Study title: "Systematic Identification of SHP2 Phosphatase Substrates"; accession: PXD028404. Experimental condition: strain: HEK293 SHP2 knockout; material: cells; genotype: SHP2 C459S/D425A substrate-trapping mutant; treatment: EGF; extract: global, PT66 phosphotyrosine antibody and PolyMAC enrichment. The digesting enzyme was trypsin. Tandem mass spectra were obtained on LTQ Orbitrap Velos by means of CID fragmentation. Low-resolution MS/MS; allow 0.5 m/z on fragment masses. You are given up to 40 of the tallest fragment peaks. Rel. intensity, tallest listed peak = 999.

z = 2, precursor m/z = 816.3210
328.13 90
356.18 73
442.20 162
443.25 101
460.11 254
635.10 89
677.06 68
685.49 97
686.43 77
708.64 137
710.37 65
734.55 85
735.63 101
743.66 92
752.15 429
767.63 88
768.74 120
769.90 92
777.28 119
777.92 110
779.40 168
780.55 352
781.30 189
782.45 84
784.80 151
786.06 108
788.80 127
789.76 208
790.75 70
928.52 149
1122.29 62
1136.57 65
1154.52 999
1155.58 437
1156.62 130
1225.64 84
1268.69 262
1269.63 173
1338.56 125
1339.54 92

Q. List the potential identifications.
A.
1. [Acetyl]-SSM[Oxidation]NPEY[Phospho]DYLFK | high, 95%

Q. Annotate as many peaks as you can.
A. 1154.52: y8+, 1155.58: y8+ isotope, 752.15: y11++, 1268.69: y9+, 460.11: b4-H2O+, 1269.63: y9+ isotope, 928.52: y6+, 708.64: y10++, 1338.56: b10+, 685.49: y5+, 1339.54: b10+ isotope, 635.10: y9++, 1136.57: y8-H2O+